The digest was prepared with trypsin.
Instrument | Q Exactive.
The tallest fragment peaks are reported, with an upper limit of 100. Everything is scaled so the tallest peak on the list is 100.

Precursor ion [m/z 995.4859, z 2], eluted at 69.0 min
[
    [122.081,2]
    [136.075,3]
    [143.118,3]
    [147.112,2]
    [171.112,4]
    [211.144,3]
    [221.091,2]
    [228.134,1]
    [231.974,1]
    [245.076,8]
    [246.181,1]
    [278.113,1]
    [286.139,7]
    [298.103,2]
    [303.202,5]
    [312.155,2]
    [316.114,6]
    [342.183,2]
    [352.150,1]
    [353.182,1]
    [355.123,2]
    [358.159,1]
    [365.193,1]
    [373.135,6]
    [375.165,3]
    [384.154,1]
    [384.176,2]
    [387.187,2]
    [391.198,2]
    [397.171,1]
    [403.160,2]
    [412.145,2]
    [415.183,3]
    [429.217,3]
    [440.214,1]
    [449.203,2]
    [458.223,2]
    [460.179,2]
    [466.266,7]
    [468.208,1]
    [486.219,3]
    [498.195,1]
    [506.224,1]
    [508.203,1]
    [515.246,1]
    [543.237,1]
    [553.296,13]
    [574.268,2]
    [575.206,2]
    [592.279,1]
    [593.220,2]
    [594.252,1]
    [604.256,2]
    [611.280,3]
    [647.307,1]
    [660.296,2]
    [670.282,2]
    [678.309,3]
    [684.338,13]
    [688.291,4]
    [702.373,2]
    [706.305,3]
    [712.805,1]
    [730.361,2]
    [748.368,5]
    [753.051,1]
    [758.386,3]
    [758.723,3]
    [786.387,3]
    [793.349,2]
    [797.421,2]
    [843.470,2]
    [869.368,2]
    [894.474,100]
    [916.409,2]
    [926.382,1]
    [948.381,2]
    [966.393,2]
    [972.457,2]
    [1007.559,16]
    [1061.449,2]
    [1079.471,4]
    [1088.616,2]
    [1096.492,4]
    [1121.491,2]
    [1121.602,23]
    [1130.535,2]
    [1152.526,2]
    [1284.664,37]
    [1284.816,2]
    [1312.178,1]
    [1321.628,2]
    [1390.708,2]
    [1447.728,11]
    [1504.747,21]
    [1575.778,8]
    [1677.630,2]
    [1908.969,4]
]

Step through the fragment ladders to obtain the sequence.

For the precursor at m/z 995.4859 in charge state 2+, the neutral mass is 1988.957 Da.

y ions: C-terminus first, starting mass water plus a proton (19.018):
y1 147.112: +128.094 = K
y2 246.181: +99.069 = V
y3 303.202: +57.021 = G
y4 466.266: +163.064 = Y
y5 553.296: +87.030 = S
y6 684.338: +131.042 = M
y7 797.421: +113.083 = L/I
y8 894.474: +97.053 = P
y9 1007.559: +113.085 = L/I
y10 1121.602: +114.043 = N
y11 1284.664: +163.062 = Y
y12 1447.728: +163.064 = Y
y13 1504.747: +57.019 = G
y14 1575.778: +71.031 = A
Remaining mass between the last y ion and MH+: 414.19 = a stretch of undetermined residues

b-ion ladder, read starting at the N-terminus, from a single proton (1.007):
b2 171.112: +170.105 = a gap (could be A + V, or G + L/I, in either order)
b3 286.139: +115.027 = D
b4 415.183: +129.044 = E
b5 486.219: +71.036 = A
b6 543.237: +57.018 = G
b7 706.305: +163.068 = Y
b8 869.368: +163.063 = Y
b10 1096.492: +227.124 = a gap (could be A + R, or L/I + N, or Q + V, in either order)

Partial sequence: (170.105 Da)DEAGYYNLPLMSYGVK. I and L are not distinguished.

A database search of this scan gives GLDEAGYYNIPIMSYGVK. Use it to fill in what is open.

GL accounts for the 170.105 gap (calc. 170.106).
Total: 1988.955 Da calculated, 1988.957 Da from the precursor.

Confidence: 0.99
Explained peaks: y1 at 147.112; y2 at 246.181; y3 at 303.202; y4 at 466.266; y5 at 553.296; y6 at 684.338; y7 at 797.421; y8 at 894.474; y9 at 1007.559; y10 at 1121.602; y11 at 1284.664; y12 at 1447.728; y13 at 1504.747; y14 at 1575.778; b2 at 171.112; b3 at 286.139; b4 at 415.183; b5 at 486.219; b6 at 543.237; b7 at 706.305; b8 at 869.368; b10 at 1096.492; b4-H2O at 397.171; b5-H2O at 468.208; b7-H2O at 688.291; b10-NH3 at 1079.471; a2 at 143.118; a4 at 387.187; a5 at 458.223; a6 at 515.246; a7 at 678.309; int. IP at 211.144; int. GY at 221.091; int. NI at 228.134; int. DE at 245.076; int. YN at 278.113; int. DEA-H2O at 298.103; int. DEA at 316.114; int. PIM at 342.183; int. LDE at 358.159; int. DEAG at 373.135; int. GYY at 384.154; int. YNI at 391.198; int. PIMS at 429.217; int. GYYN at 498.195; int. PIMSY at 592.279; immonium Y at 136.075